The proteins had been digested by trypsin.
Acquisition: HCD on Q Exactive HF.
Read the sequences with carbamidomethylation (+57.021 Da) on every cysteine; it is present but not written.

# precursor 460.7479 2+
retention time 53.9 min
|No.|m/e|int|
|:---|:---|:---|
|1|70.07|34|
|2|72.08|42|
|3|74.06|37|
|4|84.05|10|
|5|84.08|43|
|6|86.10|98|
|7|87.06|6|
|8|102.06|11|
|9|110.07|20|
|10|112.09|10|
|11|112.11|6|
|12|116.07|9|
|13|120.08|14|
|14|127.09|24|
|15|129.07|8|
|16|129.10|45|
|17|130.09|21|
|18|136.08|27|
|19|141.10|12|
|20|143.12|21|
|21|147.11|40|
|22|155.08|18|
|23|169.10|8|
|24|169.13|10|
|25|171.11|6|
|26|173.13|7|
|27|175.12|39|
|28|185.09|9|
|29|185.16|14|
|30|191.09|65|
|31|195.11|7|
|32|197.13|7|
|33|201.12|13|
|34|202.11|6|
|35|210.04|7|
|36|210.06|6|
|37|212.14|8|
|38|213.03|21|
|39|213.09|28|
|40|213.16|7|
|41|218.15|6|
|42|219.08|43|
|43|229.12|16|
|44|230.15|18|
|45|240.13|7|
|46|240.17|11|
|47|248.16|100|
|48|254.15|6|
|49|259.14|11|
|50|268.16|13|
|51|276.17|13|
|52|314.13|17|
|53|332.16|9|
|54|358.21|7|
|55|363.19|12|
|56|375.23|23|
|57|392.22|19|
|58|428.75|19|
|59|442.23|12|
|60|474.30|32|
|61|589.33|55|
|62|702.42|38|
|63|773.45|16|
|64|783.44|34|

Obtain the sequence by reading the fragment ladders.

Taking the precursor at m/z 460.7479 with its charge of 2+, we get a neutral mass of 919.481 Da.

y fragments, read from the C-terminus, starting with one water and one proton (19.018):
y1 175.12: +156.10 = R
y2 276.17: +101.05 = T
y3 375.23: +99.06 = V
y4 474.30: +99.07 = V
y5 589.33: +115.03 = D
y6 702.42: +113.09 = L/I
y7 773.45: +71.03 = A
What remains between the final y ion and the whole peptide (MH+)? 147.04 = M(+15.99)

b series, N-terminal end first, starting from the mass of a proton (1.007):
b2 219.08: +218.07 = possibly A + M(+15.99), or M + S
b3 332.16: +113.08 = L/I

M[Oxidation]ALDVVTR is the matched peptide, and its calculated mass is 919.480 Da. Note that the steps do not separate L from I.

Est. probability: 99%
Peaks accounted for:
- 72.08: imm. V
- 74.06: imm. T
- 86.10: imm. L/I
- 112.09: imm. R-NH3
- 155.08: b2-CH4SO
- 175.12: y1
- 191.09: a2
- 219.08: b2
- 259.14: y2-NH3
- 268.16: b3-CH4SO
- 276.17: y2
- 332.16: b3
- 358.21: y3-NH3
- 375.23: y3
- 428.75: parent-CH4SO 2+
- 474.30: y4
- 589.33: y5
- 702.42: y6
- 773.45: y7